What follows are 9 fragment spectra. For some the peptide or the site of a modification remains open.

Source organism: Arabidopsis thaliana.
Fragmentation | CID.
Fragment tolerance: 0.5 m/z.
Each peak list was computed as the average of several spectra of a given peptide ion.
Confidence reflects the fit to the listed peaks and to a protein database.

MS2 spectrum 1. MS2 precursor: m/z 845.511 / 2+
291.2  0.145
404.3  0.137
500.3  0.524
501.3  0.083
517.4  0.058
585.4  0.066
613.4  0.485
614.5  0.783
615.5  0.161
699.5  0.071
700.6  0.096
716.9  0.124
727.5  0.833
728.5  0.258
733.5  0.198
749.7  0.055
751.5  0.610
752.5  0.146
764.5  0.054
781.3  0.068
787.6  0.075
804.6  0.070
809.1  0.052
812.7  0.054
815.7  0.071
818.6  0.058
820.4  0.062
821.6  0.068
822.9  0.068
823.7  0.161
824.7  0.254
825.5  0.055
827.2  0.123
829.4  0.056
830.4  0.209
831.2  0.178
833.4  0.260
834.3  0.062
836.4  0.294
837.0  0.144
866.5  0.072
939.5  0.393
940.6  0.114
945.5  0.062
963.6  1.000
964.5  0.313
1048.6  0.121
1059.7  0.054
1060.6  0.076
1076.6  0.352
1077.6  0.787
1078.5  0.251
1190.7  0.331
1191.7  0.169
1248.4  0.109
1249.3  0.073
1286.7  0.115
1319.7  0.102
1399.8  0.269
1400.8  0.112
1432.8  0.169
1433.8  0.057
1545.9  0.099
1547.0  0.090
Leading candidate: (itraq4)-ILEINPDHPIIK(itraq4) (confident)
Protein match: Heat shock protein 90-5, chloroplastic (HSP90-5, Q9SIF2)
Order not shown by the fragments: none
Assignments: y1 = 291.2; y2 = 404.3; b3 = 500.3; b3 M+1 = 501.3; y3 = 517.4; a4 = 585.4; b4 = 613.4; y4 = 614.5; y4 M+1 = 615.5; a5 = 699.5; b11++ = 700.6; y11++ = 716.9; b5 = 727.5; b5 M+1 = 728.5; y5-H2O = 733.5; y5 = 751.5; y5 M+1 = 752.5; parent-H2O++ = 836.4; y6 = 866.5; b7 = 939.5; b7 M+1 = 940.6; y7-H2O = 945.5; y7 = 963.6; y7 M+1 = 964.5; a8 = 1048.6; y8-NH3 = 1060.6; b8 = 1076.6; y8 = 1077.6; y8 M+1 = 1078.5; y9 = 1190.7; y9 M+1 = 1191.7; b10 = 1286.7; y10 = 1319.7; b11 = 1399.8; b11 M+1 = 1400.8; y11 = 1432.8; y11 M+1 = 1433.8

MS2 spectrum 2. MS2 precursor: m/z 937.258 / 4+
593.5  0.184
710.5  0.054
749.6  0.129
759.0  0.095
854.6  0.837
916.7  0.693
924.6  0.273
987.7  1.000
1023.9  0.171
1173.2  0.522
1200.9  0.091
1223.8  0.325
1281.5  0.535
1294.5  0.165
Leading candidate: (itraq4)-EK(itraq4)VVGIDLGTTNSAVAAMEGGK(itraq4)PTIVTNAEGQR (tentative)
Assignments: y11++ = 593.5; b22+++ = 854.6; y16++ = 916.7; y18++ or y9 = 987.7; b18++ = 1023.9; y22++ = 1173.2; y23++ = 1223.8; b22++ = 1281.5

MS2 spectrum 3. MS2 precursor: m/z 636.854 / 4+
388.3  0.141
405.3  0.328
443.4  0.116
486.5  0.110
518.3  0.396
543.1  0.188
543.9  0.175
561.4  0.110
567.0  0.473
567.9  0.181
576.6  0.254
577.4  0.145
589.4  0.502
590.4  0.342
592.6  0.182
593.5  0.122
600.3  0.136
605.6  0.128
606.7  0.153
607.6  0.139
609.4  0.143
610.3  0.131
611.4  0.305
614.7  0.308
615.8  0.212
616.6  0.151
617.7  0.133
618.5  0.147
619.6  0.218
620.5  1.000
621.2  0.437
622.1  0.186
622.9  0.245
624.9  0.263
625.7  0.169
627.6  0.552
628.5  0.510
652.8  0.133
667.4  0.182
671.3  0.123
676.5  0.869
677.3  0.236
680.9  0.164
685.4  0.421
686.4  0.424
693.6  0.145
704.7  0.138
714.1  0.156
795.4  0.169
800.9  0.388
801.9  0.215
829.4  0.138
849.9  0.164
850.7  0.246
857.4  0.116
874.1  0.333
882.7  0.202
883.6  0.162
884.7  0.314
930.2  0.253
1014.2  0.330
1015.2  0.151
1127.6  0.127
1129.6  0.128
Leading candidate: (itraq4)-VVRDENNNVK(itraq4)LEC(cam)PAINK(itraq4) (confident)
Protein match: Heat shock 70 kDa protein 6, chloroplastic (HSP70-6, Q9STW6)
Order not shown by the fragments: V1-V9, K10-E12
Assignments: y2 = 405.3; b7++ or b10+++ = 486.5; y3 = 518.3; b12+++ = 567.0; y4 = 589.4; b13+++ = 620.5; b15+++ = 676.5; y9++ = 680.9; y5 = 686.4; b13++ = 930.2; b15++ = 1014.2; b17++ = 1127.6

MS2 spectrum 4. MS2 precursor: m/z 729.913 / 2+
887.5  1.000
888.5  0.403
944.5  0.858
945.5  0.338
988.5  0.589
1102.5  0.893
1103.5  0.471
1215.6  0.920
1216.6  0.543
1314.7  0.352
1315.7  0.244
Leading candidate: (itraq4)-VINTWADIINR (confident)
Protein match: Photosystem II protein D1 (psbA, P83755)
Order not shown by the fragments: W5-D7, I8-R11
Assignments: y7 = 887.5; y7 M+1 = 888.5; b7 = 944.5; b7 M+1 = 945.5; y8 = 988.5; y9 = 1102.5; y9 M+1 = 1103.5; y10 = 1215.6; y10 M+1 = 1216.6

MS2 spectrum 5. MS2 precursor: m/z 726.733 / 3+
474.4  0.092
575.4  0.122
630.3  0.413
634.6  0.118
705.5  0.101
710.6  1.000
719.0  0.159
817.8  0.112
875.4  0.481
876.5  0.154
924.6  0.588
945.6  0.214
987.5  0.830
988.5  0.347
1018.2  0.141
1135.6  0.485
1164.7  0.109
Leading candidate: (itraq4)-SK(itraq4)APC(cam)IVFIDEIDAVGR (fairly confident)
Order not shown by the fragments: S1-A3, P4-I6, V7-F8, I9-D10, I12-A14, V15-R17
Assignments: b3 = 575.4; y6 = 630.3; b10++ = 710.6; b14++ = 924.6; b6 = 945.6; y9 = 987.5; y9 M+1 = 988.5

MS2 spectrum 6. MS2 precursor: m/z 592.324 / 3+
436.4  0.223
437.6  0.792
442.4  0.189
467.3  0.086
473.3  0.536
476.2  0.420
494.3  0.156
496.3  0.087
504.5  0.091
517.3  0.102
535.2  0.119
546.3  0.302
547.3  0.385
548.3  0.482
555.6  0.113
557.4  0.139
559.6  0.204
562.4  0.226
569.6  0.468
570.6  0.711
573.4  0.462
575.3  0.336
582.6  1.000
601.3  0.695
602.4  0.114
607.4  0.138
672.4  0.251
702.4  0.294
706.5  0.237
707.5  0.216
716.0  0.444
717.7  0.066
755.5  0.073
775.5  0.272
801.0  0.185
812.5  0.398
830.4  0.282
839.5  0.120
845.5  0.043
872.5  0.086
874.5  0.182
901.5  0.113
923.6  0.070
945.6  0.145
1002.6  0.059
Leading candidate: (itraq4)-DPGTIFVAGATGQAGIR (fairly confident)
Protein match: Protein PLASTID TRANSCRIPTIONALLY ACTIVE 16, chloroplastic (PTAC16, Q9STF2)
Order not shown by the fragments: D1-F6, G12-A14, G15-I16
Assignments: b8++ = 473.3; y6 = 601.3; y6 M+1 = 602.4; b12-H2O++ = 607.4; y7 = 702.4; b14++ = 716.0; y8-H2O = 755.5; b6 = 775.5; b16++ = 801.0; y9 = 830.4; b7 = 874.5; y10 = 901.5; b8 = 945.6; b9 = 1002.6

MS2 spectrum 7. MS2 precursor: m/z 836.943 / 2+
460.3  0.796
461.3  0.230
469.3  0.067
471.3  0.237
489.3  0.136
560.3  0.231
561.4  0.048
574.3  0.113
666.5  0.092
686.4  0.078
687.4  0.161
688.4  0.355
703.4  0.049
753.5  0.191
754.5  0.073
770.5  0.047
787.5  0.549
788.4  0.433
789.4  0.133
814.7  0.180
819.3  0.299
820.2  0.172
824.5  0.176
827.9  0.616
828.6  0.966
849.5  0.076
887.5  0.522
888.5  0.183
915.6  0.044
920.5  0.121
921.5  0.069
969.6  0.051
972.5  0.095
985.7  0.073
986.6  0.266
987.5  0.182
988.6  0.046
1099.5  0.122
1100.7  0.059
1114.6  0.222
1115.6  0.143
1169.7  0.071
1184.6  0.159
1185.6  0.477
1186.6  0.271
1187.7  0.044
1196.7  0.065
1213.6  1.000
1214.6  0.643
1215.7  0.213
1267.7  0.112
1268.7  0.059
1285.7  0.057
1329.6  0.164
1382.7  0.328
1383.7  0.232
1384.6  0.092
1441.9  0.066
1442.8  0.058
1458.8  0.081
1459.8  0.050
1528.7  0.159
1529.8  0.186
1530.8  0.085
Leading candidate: (itraq4)-SLN(deam)NQFASFIDK(itraq4) (fairly confident)
Order not shown by the fragments: L2-N3, Q5-F6, F9-I10
Assignments: b3 = 460.3; b3 M+1 = 461.3; b4 = 574.3; y4 = 666.5; y5 = 753.5; y5 M+1 = 754.5; y6 = 824.5; parent-H2O++ = 827.9; b6 = 849.5; b7 = 920.5; b7 M+1 = 921.5; y8 = 1099.5; y8 M+1 = 1100.7; y9-NH3 = 1196.7; y9 = 1213.6; y9 M+1 = 1214.6; b10 = 1267.7; b10 M+1 = 1268.7; b11 = 1382.7; b11 M+1 = 1383.7; y11 = 1441.9; y11 M+1 = 1442.8

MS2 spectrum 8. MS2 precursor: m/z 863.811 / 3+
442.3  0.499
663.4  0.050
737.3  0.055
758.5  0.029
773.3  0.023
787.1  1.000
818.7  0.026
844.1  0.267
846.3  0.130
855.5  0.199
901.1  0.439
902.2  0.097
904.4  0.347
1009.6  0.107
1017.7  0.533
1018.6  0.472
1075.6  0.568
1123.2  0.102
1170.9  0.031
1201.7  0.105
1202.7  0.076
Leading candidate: (itraq4)-RSVYEPLQTGLIAIDSM(ox)IPIGR (fairly confident)
Protein match: ATP synthase subunit alpha, chloroplastic (atpA, P56757)
Order not shown by the fragments: R1-Q8, T9-L11, I12-A13, S16-I18, I20-R22
Assignments: y4 = 442.3; y14++ = 737.3; b13++ = 787.1; b15++ = 901.1; y8 = 904.4; y9 = 1017.7; b19++ = 1123.2; b20-H2O++ = 1170.9; y11 = 1201.7; y11 M+1 = 1202.7

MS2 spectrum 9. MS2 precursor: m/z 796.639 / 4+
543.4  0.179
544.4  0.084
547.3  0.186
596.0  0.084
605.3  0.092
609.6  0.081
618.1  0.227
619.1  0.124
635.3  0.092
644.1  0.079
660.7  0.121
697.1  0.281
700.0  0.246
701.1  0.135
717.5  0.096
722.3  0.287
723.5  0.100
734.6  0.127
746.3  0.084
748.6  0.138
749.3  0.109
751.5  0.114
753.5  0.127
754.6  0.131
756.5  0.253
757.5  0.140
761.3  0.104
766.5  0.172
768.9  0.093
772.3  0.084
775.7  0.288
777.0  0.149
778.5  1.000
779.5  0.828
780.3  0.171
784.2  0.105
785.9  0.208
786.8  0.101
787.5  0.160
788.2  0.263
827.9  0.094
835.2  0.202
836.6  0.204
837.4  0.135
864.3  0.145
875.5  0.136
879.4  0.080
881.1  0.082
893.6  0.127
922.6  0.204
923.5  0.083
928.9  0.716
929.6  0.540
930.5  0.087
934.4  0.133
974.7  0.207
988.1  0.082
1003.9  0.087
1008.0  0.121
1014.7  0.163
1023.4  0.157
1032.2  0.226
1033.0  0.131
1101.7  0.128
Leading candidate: (itraq4)-ELGVPIVMHDYLTGGFTAN(deam)TSLSHYC(cam)R (confident)
Protein match: Ribulose bisphosphate carboxylase large chain (rbcL, O03042)
Order not shown by the fragments: E1-V4, P5-I6, M8-Y11, L12-T17, A18-T20, S21-L22, H24-R27
Assignments: b4 = 543.4; b4 M+1 = 544.4; y4 = 635.3; y5 = 722.3; b6 = 753.5; y20+++ = 778.5; y16++ = 893.6; y7 = 922.6; y7 M+1 = 923.5; b16-H2O++ or b16-NH3++ = 928.9; b17++ = 988.1